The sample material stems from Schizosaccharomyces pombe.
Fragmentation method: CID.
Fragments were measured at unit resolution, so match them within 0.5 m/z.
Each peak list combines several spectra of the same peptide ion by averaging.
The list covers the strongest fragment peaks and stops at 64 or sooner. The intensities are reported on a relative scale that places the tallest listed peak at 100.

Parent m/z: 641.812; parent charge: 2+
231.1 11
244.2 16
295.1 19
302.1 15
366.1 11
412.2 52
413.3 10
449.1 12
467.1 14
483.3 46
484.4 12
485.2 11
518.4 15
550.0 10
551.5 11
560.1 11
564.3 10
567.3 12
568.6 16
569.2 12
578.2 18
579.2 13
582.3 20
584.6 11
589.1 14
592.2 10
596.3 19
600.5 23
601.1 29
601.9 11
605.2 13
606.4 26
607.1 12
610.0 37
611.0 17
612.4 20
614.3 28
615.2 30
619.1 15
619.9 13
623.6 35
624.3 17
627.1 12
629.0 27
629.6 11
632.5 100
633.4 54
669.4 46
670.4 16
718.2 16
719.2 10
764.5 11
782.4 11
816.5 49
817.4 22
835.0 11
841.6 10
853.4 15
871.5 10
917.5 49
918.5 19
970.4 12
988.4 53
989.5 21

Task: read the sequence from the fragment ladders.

The uncharged mass of the precursor at m/z 641.812 (2+) is 1281.609 Da.

y ions in order from the C-terminus, measured from water plus a proton (19.018):
y2 244.2: +225.2 = maybe K/Q + P; order not shown
y4 412.2: +168.0 = maybe A + P; order not shown
y5 483.3: +71.1 = A
y6 582.3: +99.0 = V
y7 669.4: +87.1 = S
y8 816.5: +147.1 = F
y9 917.5: +101.0 = T
y10 988.4: +70.9 = A
Subtracting the last y ion from MH+: 294.2 = maybe F + F, or F + M(+15.99), or M + Y, or M(+15.99) + M(+15.99); order not shown

b series read N-terminus first; origin at a proton (1.007):
b2 295.1: +294.1 = maybe F + F, or F + M(+15.99), or M + Y, or M(+15.99) + M(+15.99); order not shown
b3 366.1: +71.0 = A
b4 467.1: +101.0 = T
b5 614.3: +147.2 = F
b 871.5: +257.2 = maybe A + W, or E + K/Q, or R + T; order not shown

That gives {294.1}ATFSVA{168.0}{225.2}; these steps do not settle the rest.

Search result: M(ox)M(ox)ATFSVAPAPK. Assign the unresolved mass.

Gap 294.1 -> M(ox)M(ox) (294.071)
Gap 168.0 -> PA (168.090)
Gap 225.2 -> PK (225.148)
Whole peptide: calculated 1281.610 Da, measured 1281.609.

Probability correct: 99%
Annotated peaks:
244.2 y2
295.1 b2
366.1 b3
412.2 y4
413.3 y4 M+1
449.1 b4-H2O
467.1 b4
483.3 y5
484.4 y5 M+1
582.3 y6
596.3 b5-H2O
614.3 b5
632.5 precursor-H2O²⁺
669.4 y7
670.4 y7 M+1
782.4 b7-H2O
816.5 y8
817.4 y8 M+1
853.4 b8-H2O
871.5 b8
917.5 y9
918.5 y9 M+1
988.4 y10
989.5 y10 M+1